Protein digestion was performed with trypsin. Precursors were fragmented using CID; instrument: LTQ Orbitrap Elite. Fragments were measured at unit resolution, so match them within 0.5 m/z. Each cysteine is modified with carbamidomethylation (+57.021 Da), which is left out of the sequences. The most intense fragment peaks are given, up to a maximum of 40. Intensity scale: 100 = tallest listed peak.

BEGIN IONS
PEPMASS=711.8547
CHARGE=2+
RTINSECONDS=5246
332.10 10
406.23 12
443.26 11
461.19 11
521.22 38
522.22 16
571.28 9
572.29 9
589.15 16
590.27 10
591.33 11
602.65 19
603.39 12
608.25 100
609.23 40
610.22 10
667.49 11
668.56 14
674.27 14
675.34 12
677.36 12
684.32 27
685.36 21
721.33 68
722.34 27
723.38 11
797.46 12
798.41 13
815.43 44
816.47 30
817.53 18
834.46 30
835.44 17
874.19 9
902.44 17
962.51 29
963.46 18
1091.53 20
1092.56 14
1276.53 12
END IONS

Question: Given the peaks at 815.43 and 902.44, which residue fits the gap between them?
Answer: The step is 87.01; serine (S) has residue mass 87.03 and matches it.

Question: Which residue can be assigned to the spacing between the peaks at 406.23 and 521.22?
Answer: The difference is 114.99, which corresponds to aspartate (D), residue mass 115.03.

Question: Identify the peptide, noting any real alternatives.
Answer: {"SMLEQILSDMQK": 0.99}

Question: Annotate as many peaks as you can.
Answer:
mz,ion
332.10,b3
406.23,y3
443.26,b4-H2O
461.19,b4
521.22,y4
522.22,y4 13C
571.28,b5-H2O
572.29,b5-NH3
589.15,b5
608.25,y5
609.23,y5 13C
668.56,y11^2
684.32,b6-H2O
721.33,y6
722.34,y6 13C
797.46,b7-H2O
798.41,b7-NH3
815.43,b7
834.46,y7
835.44,y7 13C
902.44,b8
962.51,y8
963.46,y8 13C
1091.53,y9
1092.56,y9 13C
1276.53,b11

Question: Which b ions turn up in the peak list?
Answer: b3, b4, b5, b7, b8 and b11.

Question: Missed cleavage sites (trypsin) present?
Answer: The peptide contains none.